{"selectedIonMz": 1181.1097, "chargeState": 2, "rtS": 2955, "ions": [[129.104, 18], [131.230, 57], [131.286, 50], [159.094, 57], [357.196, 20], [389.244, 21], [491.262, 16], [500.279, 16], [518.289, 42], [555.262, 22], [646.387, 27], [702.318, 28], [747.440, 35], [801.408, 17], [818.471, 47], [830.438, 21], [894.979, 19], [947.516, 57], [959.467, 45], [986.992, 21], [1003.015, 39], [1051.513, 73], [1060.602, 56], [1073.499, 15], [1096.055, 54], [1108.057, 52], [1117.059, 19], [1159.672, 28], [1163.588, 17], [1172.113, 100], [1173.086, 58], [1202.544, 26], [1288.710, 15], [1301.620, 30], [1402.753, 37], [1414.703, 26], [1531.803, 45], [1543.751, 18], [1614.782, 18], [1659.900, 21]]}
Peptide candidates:
  GIWSEEKENEVIEATKEEIK (very strong)
Modifications: none; Formula: C103H165N25O38; Calculated monoisotopic mass: 2360.1747 Da; Mass error: +12.7 ppm; Bond coverage: 17 of 19; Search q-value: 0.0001; Species: Carnobacterium maltaromaticum; Precursor neutral mass: 2360.205 Da
Ions assigned:
y1-H2O: 129.104
imm W: 159.094
b3: 357.196
y3: 389.244
y4-H2O: 500.279
y4: 518.289
b5-H2O: 555.262
y5: 646.387
b6: 702.318
y6: 747.440
y7: 818.471
y15++: 894.979
y8: 947.516
b8: 959.467
b17++: 986.992
y17++: 1003.015
b18++: 1051.513
y9: 1060.602
b9: 1073.499
y18++: 1096.055
b19++: 1108.057
y10: 1159.672
parent-H2O++: 1172.113
b10: 1202.544
y11: 1288.710
b11: 1301.620
y12: 1402.753
b12: 1414.703
y13: 1531.803
b13: 1543.751
b14: 1614.782
y14: 1659.900

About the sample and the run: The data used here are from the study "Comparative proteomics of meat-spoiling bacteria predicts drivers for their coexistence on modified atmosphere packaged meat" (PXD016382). Proteins were proteolysed with trypsin. Instrument: Q Exactive HF-X, HCD.